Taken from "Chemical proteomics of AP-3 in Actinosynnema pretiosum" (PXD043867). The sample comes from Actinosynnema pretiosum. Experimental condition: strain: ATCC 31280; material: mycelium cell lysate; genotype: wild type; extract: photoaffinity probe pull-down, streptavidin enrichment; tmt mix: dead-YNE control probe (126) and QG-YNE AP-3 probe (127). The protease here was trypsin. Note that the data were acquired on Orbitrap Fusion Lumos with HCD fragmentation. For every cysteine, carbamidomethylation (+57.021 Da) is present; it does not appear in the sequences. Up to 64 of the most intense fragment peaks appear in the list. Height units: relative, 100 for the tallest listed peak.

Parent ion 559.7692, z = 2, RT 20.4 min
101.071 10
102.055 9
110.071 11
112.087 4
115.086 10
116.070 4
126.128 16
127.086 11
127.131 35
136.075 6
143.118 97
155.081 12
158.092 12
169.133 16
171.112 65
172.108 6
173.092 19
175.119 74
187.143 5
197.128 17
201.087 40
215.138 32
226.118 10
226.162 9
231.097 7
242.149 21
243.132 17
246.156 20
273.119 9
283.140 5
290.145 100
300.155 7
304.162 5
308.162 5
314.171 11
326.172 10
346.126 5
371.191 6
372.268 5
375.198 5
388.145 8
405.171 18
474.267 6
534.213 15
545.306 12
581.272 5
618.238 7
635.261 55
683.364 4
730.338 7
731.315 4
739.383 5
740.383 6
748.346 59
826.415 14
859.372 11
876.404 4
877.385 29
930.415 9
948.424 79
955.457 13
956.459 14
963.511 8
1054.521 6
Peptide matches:
1. AVAELTEDDR 99%
Molecular formula: C45H75N13O20; Error: -1.1 ppm; Intensity explained: 73%; Protein: Pyruvate carboxylase (KCV87_26065, A0AA45R2K7); Position in protein: 936-945; Species: Actinosynnema pretiosum; Precursor neutral mass: 1117.524 Da
Fragment annotation: E immonium = 102.055, R-NH3 immonium = 112.087, a2+ = 143.118, y1-NH3+ = 158.092, b2+ = 171.112, AE-CO internal = 173.092, y1+ = 175.119, LT-CO internal = 187.143, LT-H2O internal = 197.128, AE internal = 201.087, LT internal = 215.138, TE internal = 231.097, b3+ = 242.149, EL internal = 243.132, y2-NH3+ = 273.119, y2+ = 290.145, VAE internal = 300.155, AEL internal = 314.171, TED internal = 346.126, b4+ = 371.191, y3-NH3+ = 388.145, y3+ = 405.171, y4+ = 534.213, y5-NH3+ = 618.238, y5+ = 635.261, y6-H2O+ = 730.338, y6-NH3+ = 731.315, y6+ = 748.346, y7-H2O+ = 859.372, y7+ = 877.385, y8-H2O+ = 930.415, y8+ = 948.424